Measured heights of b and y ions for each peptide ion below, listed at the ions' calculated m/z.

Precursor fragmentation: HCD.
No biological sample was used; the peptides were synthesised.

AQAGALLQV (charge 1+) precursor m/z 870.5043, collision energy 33
200.103	100	b2
246.145	26	y2
271.140	56	b3
328.162	32	b4
359.229	9	y3
399.199	59	b5
512.283	62	b6
625.367	17	b7
671.409	4	y7

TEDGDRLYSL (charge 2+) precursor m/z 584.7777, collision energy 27
132.102	6	y1
219.134	21	y2
231.098	37	b2
346.124	1	b3
382.197	2	y3
475.714	2	b8++
519.230	3	b9++
534.254	3	y9++
651.382	2	y5
674.274	2	b6
766.409	2	y6
787.358	6	b7
823.431	7	y7
938.458	100	y8
950.421	19	b8
1037.453	6	b9
1067.500	4	y9

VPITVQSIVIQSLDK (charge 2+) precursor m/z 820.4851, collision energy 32
147.113	20	y1
197.128	99	b2
262.140	37	y2
310.213	36	b3
375.224	19	y3
411.260	74	b4
462.256	56	y4
510.329	22	b5
590.314	43	y5
638.387	12	b6
703.398	55	y6
770.951	31	y14++
802.467	41	y7
838.503	12	b8
915.551	35	y8
1002.583	78	y9
1130.642	100	y10
1229.710	66	y11
1330.758	99	y12
1443.842	31	y13

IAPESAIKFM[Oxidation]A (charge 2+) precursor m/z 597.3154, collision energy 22
185.128	3	b2
498.256	1	b5
505.255	100	y9++
512.254	1	y4
540.773	4	y10++
552.792	1	b10++
625.338	2	y5
696.375	1	y6
783.407	4	y7
1009.502	6	y9

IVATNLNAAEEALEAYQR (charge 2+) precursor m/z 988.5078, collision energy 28
175.119	11	y1
213.160	36	b2
284.197	20	b3
303.178	21	y2
385.245	12	b4
466.241	37	y3
499.287	25	b5
537.278	57	y4
612.372	23	b6
666.321	48	y5
726.414	11	b7
739.368	2	y13++
779.405	36	y6
796.389	2	y14++
797.452	20	b8
846.913	6	y15++
850.442	46	y7
868.489	6	b9
882.432	8	y16++
931.966	2	y17++
979.484	64	y8
997.531	5	b10
1108.527	65	y9
1126.574	4	b11
1179.564	100	y10
1197.611	5	b12
1250.601	64	y11
1310.695	4	b13
1364.644	97	y12
1477.728	24	y13
1591.771	16	y14
1692.819	6	y15
1763.856	6	y16